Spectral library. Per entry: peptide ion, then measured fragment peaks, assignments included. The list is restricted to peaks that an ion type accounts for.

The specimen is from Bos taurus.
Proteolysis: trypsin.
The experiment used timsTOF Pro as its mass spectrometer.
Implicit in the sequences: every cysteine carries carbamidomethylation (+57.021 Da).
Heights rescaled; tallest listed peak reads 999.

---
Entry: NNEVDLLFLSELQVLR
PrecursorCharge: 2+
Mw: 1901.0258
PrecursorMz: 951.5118
mz: [244.0894, 288.2006, 358.1324, 387.2731, 457.1979, 515.3290, 572.2358, 628.4227, 685.3138, 757.4566, 781.3707, 798.3947, 844.4853, 928.4319, 945.4688, 957.5673, 1058.5363, 1104.6351, 1217.7169]
rel: [135, 155, 590, 155, 190, 183, 156, 283, 330, 118, 186, 569, 822, 221, 289, 999, 168, 987, 307]
ion: ["int. NE", "y2", "b3", "y3", "b4", "y4", "b5", "y5", "b6", "y6", "b7-NH3", "b7", "y7", "b8-NH3", "b8", "y8", "b9", "y9", "y10"]
Reliability: 0.98

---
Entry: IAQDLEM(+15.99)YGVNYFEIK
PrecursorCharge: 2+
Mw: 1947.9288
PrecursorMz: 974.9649
mz: [260.1985, 389.2376, 428.2081, 513.2975, 536.3043, 541.2886, 670.3475, 699.3618, 796.3771, 813.4044, 817.3704, 912.4651, 966.4695, 969.4965, 1132.5579, 1250.5640, 1261.5853, 1279.5908, 1280.6028, 1390.6061]
rel: [149, 279, 484, 415, 316, 230, 201, 192, 148, 527, 345, 194, 152, 999, 606, 201, 124, 197, 226, 145]
ion: ["y2", "y3", "b4", "a5", "y4", "b5", "b6", "y5", "y6-NH3", "y6", "b7", "y7", "precursor-NH3 2+", "y8", "y9", "b11", "y10-H2O", "y10", "y10 M+1", "y11-H2O"]
Reliability: 0.99